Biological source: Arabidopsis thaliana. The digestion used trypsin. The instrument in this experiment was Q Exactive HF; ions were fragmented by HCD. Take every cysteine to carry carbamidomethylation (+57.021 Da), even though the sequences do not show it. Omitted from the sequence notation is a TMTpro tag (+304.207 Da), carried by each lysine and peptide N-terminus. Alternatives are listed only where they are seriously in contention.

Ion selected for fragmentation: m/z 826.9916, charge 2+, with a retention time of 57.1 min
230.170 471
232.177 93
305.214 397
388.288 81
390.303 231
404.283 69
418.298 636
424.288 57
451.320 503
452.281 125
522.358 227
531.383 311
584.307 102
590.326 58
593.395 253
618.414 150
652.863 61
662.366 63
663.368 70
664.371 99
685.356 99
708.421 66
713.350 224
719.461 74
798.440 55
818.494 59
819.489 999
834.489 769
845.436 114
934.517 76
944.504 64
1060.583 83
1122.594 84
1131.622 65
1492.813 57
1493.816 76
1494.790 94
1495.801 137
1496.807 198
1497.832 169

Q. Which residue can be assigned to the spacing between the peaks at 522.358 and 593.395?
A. Gap 71.037: alanine (A), residue mass 71.037.

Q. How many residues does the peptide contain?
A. 10 residues long.

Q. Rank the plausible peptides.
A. LLSTDPEAAK - secure, 99%

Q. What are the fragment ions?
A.
819.489  y_5
834.489  b_5
418.298  b_1
451.320  y_1
305.214  whole tag
531.383  b_2
593.395  y_3
390.303  a_1
522.358  y_2
618.414  b_3
1122.594  y_8
1060.583  b_7
934.517  y_6
719.461  b_4
1131.622  b_8

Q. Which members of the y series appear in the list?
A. y1, y2, y3, y5, y6 and y8.

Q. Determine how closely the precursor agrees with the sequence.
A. m/z calculated: 826.9894. Resulting error: +2.7 ppm.

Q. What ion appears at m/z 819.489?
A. Peak m/z 819.489 -> y_5: the last 5 residues (PEAAK), charge 1+.